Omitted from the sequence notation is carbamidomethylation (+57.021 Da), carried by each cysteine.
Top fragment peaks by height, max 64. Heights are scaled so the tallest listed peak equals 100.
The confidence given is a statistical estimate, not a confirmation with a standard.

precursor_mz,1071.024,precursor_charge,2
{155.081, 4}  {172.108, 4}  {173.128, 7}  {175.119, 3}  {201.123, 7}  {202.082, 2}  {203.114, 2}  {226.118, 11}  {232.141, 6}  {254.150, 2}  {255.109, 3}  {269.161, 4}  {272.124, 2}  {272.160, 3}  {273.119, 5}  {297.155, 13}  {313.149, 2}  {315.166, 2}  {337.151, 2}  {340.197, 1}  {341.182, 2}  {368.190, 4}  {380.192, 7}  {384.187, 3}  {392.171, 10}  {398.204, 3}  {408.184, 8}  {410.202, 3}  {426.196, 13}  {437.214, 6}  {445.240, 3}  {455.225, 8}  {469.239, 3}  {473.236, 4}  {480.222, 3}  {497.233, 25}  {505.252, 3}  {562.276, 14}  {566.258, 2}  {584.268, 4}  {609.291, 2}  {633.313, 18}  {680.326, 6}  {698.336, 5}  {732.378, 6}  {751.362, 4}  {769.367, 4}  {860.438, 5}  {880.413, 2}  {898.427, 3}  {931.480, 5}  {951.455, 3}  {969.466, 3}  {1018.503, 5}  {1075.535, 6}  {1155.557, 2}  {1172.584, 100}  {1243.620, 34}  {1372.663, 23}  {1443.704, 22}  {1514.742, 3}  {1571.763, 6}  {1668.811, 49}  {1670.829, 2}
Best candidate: SLAGGSPGAAEAPGSAQVAGLCGR
Certainty: 99%
Modified residues: only the fixed ones
Formula: C87H145N29O32S
Monoisotopic mass: 2140.0331 Da
Cleavages seen: 20 of 23
Taxon: Homo sapiens
Interpreted peaks: 1172.584 y12, 1668.811 y18, 1243.620 y13, 497.233 internal-PGAAEA, 1372.663 y14, 1443.704 y15, 633.313 y6, 562.276 y5, 297.155 internal-PGAA, 426.196 internal-PGAAE, 226.118 internal-PGA, 392.171 y3, 455.225 b6-H2O, 201.123 b2, 173.128 a2, 1075.535 y11, 732.378 y7, 232.141 y2, 1571.763 y17, 860.438 y8, 1018.503 y10, 931.480 y9, 273.119 internal-AGGS, 473.236 b6, 155.081 internal-PG, 368.190 b5-H2O, 445.240 a6, 969.466 b12, 951.455 b12-H2O, 1514.742 y16, 505.252 y4, 175.119 y1, 898.427 b11, 272.160 b3, 313.149 internal-SPGA, 880.413 b11-H2O, 1155.557 y12-NH3, 272.124 internal-AAE, 202.082 internal-GGS, 254.150 b3-H2O

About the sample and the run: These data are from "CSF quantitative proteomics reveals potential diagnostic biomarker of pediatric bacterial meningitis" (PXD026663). The sample analysed here came from Homo sapiens. Sample details: material: cerebrospinal fluid. Enzyme used for proteolysis: trypsin. Measured on Q Exactive. Where isotope peaks gave a fragment's charge, it was converted to its singly charged m/z.